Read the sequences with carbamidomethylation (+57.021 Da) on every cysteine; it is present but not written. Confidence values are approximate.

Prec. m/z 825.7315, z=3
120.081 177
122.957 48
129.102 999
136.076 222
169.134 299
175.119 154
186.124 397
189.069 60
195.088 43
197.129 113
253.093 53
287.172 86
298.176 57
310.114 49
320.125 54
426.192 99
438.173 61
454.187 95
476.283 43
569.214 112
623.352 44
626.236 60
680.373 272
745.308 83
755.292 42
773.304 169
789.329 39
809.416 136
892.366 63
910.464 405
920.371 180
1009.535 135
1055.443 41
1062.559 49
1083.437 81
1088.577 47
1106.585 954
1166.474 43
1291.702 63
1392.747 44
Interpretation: MGAGHDGFFYTGKPVTEGFTSIR
Chance of being right: 0.99
Mods: none
Molecular formula: C112H163N29O33S
Precursor error: +1.5 ppm
Explained intensity: 80%
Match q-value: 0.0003
Protein match: methylaspartate ammonia-lyase (TDE_2235, Q73KI3)
Position in protein: 25-47
Species: Treponema denticola
Order not shown by the fragments: M1-G2, A3-H5, G12-K13, T20-I22
Ion assignments:
120.081: Imm-F
136.076: Imm-Y
169.134: int PV-CO
175.119: y1
186.124: int GK
189.069: b2
195.088: int GH
197.129: int PV
253.093: int HD
287.172: int TGK
298.176: int PVT
310.114: int GHD
320.125: int DGF
426.192: a5
454.187: b5
476.283: y4
569.214: b6
623.352: y5
626.236: b7
680.373: y6
745.308: a8
755.292: b8-H2O
773.304: b8
809.416: y7
910.464: y8
920.371: b9
1009.535: y9
1055.443: a10
1083.437: b10
1088.577: y10-H2O
1106.585: y10
1166.474: b11-H2O
1291.702: y12
1392.747: y13

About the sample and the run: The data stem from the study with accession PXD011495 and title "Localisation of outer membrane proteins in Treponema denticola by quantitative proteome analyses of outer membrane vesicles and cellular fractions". Biological source: Treponema denticola ATCC 35405. Protein digestion was performed with trypsin. How were the spectra acquired? On Q Exactive, using HCD.